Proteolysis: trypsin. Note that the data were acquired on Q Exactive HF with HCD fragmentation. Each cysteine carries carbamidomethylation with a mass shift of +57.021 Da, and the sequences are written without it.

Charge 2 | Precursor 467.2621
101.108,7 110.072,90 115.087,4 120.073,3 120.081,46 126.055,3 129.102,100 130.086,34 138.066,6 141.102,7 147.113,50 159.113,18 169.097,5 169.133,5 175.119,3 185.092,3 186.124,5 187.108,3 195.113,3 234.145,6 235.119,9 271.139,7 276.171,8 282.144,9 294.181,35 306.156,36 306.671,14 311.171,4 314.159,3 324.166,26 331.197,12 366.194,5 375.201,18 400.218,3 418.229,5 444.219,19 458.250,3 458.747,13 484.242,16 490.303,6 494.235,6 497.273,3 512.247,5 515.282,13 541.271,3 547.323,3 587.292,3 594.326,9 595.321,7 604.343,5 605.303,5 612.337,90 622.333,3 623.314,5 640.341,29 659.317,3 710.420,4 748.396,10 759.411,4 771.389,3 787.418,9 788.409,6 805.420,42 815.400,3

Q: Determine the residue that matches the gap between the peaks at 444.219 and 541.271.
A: The gap equals 97.052 and corresponds to proline (P), which has a residue mass of 97.053.

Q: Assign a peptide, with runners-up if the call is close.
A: KGGSGGPVFK
ID confidence: very high, 99%

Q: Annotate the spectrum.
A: 101.11 [a1] | 120.08 [immonium F] | 129.10 [y1-H2O] | 130.09 [y1-NH3] | 147.11 [y1] | 169.10 [b2-NH3] | 186.12 [b2] | 271.14 [b7^2] | 276.17 [y2-H2O] | 294.18 [y2] | 311.17 [GGPV internal] | 366.19 [y8-NH3^2] | 444.22 [b6] | 458.25 [precursor-H2O^2] | 458.75 [precursor-NH3^2] | 490.30 [y4] | 541.27 [b7] | 547.32 [y5] | 604.34 [y6] | 622.33 [b8-H2O] | 623.31 [b8-NH3] | 640.34 [b8] | 748.40 [y8] | 759.41 [a9] | 787.42 [b9] | 805.42 [y9]